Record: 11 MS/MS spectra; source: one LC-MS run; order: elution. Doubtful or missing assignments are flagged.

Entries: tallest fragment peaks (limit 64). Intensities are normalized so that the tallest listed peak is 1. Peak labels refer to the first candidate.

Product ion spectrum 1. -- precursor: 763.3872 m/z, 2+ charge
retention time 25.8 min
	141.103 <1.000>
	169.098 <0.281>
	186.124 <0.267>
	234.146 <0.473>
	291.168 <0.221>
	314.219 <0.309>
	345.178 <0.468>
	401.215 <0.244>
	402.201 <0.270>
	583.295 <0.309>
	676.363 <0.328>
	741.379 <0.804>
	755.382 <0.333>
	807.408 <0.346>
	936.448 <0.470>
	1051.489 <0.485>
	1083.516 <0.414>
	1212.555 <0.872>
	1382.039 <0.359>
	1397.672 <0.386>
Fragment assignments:
ion	m/z
y(2)+	234.146
y(6)+	676.363
y(7)+	807.408
y(8)+	936.448
y(9)+	1083.516
y(10)+	1212.555
b(1)+	186.124
b(2)+	314.219
b(8)+	1051.489
y(3)-NH3+	345.178
Sequence: [+57.0215]-KKEFEMSNLQSK [likely, 70%]; alternatively something else [long shot, 30%]

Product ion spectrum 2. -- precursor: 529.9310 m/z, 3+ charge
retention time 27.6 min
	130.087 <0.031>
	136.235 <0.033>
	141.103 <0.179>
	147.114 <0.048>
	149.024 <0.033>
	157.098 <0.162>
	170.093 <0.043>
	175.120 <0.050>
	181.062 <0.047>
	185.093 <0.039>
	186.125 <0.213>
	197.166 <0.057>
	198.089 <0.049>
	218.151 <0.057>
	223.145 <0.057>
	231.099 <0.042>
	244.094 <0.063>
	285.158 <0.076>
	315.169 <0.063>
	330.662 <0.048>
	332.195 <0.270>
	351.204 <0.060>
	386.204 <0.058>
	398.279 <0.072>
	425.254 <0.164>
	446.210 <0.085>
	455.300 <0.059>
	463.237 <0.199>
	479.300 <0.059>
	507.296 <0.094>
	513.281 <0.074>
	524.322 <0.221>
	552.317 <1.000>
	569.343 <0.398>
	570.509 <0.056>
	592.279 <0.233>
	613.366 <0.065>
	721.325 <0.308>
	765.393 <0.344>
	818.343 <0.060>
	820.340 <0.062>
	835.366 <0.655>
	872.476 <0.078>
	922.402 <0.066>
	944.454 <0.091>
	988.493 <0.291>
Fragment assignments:
ion	m/z
y(1)+	147.114
y(2)+	218.151
y(3)+	332.195
y(4)+	463.237
y(5)+	592.279
y(6)+	721.325
y(7)+	835.366
y(8)+	922.402
b(1)+	186.125
b(3)+	398.279
b(4)+	455.300
b(5)+	569.343
y(1)-NH3+	130.087
y(3)-NH3+	315.169
y(4)-NH3+	446.210
y(7)-NH3+	818.343
b(5)-NH3+	552.317
PS-CO internal	157.098
PS internal	185.093
NE internal	244.094
LGN internal	285.158
Sequence: [+57.0215]-KVLGNPSNEEMNAK [very likely, 85%]; alternatively something else [long shot, 15%]
Modifications: carbamidomethylation on the N-terminus
Calculated mass: 1586.7723 Da
Precursor error: -0.7 ppm
Bonds covered: 12 of 13
Organism: Mus musculus

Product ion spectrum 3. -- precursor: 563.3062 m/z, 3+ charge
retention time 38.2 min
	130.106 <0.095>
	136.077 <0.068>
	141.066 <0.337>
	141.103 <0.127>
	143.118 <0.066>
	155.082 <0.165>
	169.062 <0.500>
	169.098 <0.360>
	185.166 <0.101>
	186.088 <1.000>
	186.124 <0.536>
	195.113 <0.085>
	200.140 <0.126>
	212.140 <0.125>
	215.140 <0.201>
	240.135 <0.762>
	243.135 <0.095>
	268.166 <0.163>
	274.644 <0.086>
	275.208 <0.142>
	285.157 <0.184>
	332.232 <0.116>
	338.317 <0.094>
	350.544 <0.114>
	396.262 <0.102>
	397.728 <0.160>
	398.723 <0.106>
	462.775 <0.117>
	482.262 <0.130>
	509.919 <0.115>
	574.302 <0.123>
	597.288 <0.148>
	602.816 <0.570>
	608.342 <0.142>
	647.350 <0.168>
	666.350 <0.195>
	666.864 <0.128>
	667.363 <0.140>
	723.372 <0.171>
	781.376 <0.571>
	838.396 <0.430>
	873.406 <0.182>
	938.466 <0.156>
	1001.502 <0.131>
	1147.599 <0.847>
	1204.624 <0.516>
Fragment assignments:
ion	m/z
y(2)+	332.232
y(4)+	608.342
y(5)+	723.372
y(6)+	838.396
y(10)+	1204.624
y(10)++	602.816
y(11)++	666.864
b(2)+	186.088
b(3)+	285.157
y(1)-H2O+	186.124
b(2)-NH3+	169.062
PGL internal	268.166
VAKP internal	396.262
PGLVD internal	482.262
PGLVDD internal	597.288
y(11)++ isotope	667.363
Sequence: ANVAKPGLVDDFEKK[+57.0215] [long shot, 35%]; alternatively ANVAKPGLVDDFE[+57.0215]KK [long shot, 30%]; alternatively ANVAKPGLVDDFEK[+57.0215]K [long shot, 10%]; alternatively something else [long shot, 25%]
Too few site-determining ions to place the modification firmly.

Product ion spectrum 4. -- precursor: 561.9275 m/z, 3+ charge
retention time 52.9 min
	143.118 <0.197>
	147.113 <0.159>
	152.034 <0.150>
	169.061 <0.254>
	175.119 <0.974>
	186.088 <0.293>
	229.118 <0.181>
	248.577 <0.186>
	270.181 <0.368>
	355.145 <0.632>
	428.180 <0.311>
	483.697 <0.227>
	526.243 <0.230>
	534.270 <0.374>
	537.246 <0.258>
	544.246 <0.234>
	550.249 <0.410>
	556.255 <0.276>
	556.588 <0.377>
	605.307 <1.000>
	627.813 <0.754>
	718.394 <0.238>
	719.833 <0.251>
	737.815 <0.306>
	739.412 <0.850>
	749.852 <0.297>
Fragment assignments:
ion	m/z
y(1)+	175.119
y(4)+	534.270
y(5)+	605.307
y(6)+	718.394
y(10)++	627.813
y(12)++	749.852
b(2)+	186.088
b(8)++	483.697
b(2)-NH3+	169.061
precursor-NH3+++	556.255
DL internal	229.118
precursor-NH3+++ isotope	556.588
Sequence: GQEDLKEQLAMVER with a calcium ion in place of two protons (+37.947 Da) (unlocalised) [toss-up, 40%]; alternatively something else [toss-up, 60%]

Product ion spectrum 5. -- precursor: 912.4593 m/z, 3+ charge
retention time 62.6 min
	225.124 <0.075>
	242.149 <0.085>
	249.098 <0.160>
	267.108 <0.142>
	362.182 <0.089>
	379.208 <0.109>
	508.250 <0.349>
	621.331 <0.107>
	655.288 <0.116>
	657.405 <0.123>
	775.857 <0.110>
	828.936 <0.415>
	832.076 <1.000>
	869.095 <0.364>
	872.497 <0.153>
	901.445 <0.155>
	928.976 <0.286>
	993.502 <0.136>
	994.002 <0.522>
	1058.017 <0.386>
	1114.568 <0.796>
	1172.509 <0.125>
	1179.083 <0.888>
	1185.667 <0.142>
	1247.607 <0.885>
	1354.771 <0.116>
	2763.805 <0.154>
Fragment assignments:
ion	m/z
y(5)+	657.405
y(7)+	872.497
y(10)+	1185.667
y(14)++	828.936
y(16)++	928.976
y(17)++	993.502
y(18)++	1058.017
y(19)++	1114.568
y(20)++	1179.083
y(21)++	1247.607
y(21)+++	832.076
b(2)+	242.149
b(3)+	379.208
b(4)+	508.250
b(5)+	621.331
b(13)++	775.857
b(2)-NH3+	225.124
b(3)-NH3+	362.182
HE-H2O internal	249.098
HE internal	267.108
Sequence: IQHELEEAEERADIAESQVNK[+27.9949]LR [long shot, 20%]; alternatively LQHELEEAEERADIAESQVNK[+27.9949]LR [long shot, 20%]; alternatively something else [toss-up, 60%]
The I/L forms fit the peaks equally well.

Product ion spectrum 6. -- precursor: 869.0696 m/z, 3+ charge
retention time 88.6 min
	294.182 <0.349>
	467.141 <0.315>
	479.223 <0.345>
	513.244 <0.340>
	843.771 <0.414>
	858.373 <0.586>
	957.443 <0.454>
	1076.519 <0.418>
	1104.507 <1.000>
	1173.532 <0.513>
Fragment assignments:
ion	m/z
y(2)+	294.182
b(5)+	513.244
b(9)+	858.373
b(10)+	957.443
b(10)++	479.223
b(11)+	1104.507
b(12)-H2O+	1173.532
a(11)+	1076.519
Sequence: [+27.9949]-RAGAEGSSNVFSMFDQTQIQEFK [long shot, 35%]; alternatively something else [likely, 65%]

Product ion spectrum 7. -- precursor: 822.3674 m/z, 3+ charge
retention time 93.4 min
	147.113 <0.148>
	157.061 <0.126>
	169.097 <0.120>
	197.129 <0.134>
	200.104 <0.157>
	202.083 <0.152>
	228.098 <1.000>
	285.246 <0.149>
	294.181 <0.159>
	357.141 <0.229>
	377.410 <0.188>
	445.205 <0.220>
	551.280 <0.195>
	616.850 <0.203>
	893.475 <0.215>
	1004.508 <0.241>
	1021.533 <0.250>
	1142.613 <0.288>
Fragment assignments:
ion	m/z
y(1)+	147.113
y(2)+	294.181
y(4)+	551.280
y(7)+	893.475
y(8)+	1021.533
b(2)+	157.061
b(3)+	228.098
b(4)+	357.141
y(8)-NH3+	1004.508
a(3)+	200.104
SN internal	202.083
Sequence: [+27.9949]-AGAEGSSNVFSM[+15.9949]FDQTQIQEFK [toss-up, 40%]; alternatively something else [toss-up, 60%]

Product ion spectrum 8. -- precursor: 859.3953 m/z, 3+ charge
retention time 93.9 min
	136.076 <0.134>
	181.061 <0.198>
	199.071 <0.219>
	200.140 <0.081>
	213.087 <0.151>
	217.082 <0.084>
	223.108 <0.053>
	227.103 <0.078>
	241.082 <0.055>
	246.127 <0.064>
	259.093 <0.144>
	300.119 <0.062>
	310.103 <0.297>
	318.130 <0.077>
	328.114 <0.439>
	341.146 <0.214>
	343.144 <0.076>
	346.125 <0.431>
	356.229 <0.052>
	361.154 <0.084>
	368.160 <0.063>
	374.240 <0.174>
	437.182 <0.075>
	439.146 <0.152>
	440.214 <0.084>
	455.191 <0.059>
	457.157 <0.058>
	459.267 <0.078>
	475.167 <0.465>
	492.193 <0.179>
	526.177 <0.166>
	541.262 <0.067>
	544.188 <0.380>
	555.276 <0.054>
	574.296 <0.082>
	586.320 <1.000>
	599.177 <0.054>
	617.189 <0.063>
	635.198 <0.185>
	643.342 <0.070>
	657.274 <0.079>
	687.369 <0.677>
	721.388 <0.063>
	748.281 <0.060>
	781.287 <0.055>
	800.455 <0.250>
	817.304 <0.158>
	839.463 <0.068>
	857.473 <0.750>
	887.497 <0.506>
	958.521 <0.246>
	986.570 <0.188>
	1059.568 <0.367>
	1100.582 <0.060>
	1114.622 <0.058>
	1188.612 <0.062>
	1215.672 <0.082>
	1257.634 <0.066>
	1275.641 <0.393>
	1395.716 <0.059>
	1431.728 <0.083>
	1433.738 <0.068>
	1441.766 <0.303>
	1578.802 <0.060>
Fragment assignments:
ion	m/z
y(3)+	374.240
y(5)+	586.320
y(6)+	687.369
y(7)+	800.455
y(8)+	857.473
y(9)+	958.521
y(10)+	1059.568
y(11)+	1188.612
y(12)+	1275.641
y(14)+	1431.728
y(15)+	1578.802
b(2)+	217.082
b(3)+	346.125
b(4)+	475.167
b(5)+	635.198
b(6)+	748.281
y(3)-H2O+	356.229
y(8)-H2O+	839.463
y(12)-H2O+	1257.634
b(2)-H2O+	199.071
b(3)-H2O+	328.114
b(4)-H2O+	457.157
b(5)-H2O+	617.189
b(7)-H2O+	817.304
a(3)+	318.130
PD internal	213.087
EE-H2O internal	241.082
EE internal	259.093
PDQ internal	341.146
C[+57.0215]LS-H2O internal	343.144
C[+57.0215]LS internal	361.154
YFG internal	368.160
PDQV internal	440.214
SYFG internal	455.191
imm(Y)	136.076
Sequence: [+27.9949]-STEEC[+57.0215]LSYFGVSETTGLTPDQVK [very likely, 85%]; alternatively something else [long shot, 15%]
Modifications: formylation on the N-terminus and carbamidomethylation on C5
Calculated mass: 2575.1636 Da
Precursor error: +0.2 ppm
Bonds covered: 16 of 22
Organism: Mus musculus

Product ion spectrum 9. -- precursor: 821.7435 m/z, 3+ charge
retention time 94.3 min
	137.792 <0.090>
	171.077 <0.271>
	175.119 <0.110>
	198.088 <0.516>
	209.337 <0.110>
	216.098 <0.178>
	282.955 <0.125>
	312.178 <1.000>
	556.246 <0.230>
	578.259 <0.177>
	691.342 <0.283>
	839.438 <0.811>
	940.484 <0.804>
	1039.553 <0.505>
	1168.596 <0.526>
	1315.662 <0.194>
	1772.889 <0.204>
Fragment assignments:
ion	m/z
y(1)+	175.119
y(2)+	312.178
y(4)+	556.246
y(7)+	839.438
y(8)+	940.484
y(9)+	1039.553
y(10)+	1168.596
y(11)+	1315.662
y(15)+	1772.889
b(2)+	216.098
b(5)+	578.259
b(6)+	691.342
b(2)-H2O+	198.088
Sequence: [+57.0215]-ASFTNIIDTQFEVTGLLEDHR [likely, 75%]; alternatively something else [long shot, 25%]

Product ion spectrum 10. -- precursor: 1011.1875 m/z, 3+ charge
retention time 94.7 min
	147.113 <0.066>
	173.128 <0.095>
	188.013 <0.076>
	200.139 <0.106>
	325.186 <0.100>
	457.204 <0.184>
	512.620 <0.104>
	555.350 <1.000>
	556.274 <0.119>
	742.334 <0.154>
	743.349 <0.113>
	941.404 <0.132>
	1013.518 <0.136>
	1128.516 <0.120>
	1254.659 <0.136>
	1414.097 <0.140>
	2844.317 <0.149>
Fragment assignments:
ion	m/z
y(1)+	147.113
y(5)+	555.350
y(9)+	1013.518
y(11)+	1254.659
b(4)+	457.204
b(5)+	556.274
b(7)+	742.334
a(2)+	200.139
PLN internal	325.186
Sequence: [+57.0215]-AVNDVGESEPSLPLNVVIQDDEVPPTIK [toss-up, 40%]; alternatively something else [toss-up, 60%]

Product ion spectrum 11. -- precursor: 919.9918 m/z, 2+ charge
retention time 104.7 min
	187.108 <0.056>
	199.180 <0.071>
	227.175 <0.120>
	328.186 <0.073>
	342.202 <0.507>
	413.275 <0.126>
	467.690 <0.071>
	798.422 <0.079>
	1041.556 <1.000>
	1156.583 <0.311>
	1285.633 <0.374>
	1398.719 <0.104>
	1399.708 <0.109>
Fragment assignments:
ion	m/z
y(9)+	1041.556
y(10)+	1156.583
y(11)+	1285.633
y(12)+	1398.719
b(2)+	227.175
b(3)+	342.202
b(7)+	798.422
a(2)+	199.180
LDV internal	328.186
Sequence: LLDVLEDPVELIEGER [very likely, 90%]
Modifications: none
Calculated mass: 1837.9673 Da
Precursor error: +0.9 ppm
Bonds covered: 6 of 15
Organism: Mus musculus
Specificity: one end was not made by the enzyme

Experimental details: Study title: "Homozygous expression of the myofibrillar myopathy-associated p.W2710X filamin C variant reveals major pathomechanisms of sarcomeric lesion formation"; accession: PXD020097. Sampled organism(s): Mus musculus. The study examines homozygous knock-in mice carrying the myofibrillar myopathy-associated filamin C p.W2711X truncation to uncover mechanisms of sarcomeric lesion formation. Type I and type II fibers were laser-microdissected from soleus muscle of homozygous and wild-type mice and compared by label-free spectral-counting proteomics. Sample conditions: material: soleus muscle fiber sarcoplasm, laser-microdissected; extract: tryptic digest. The proteins underwent trypsin digestion. The mass spectrometer used for acquisition was Q Exactive.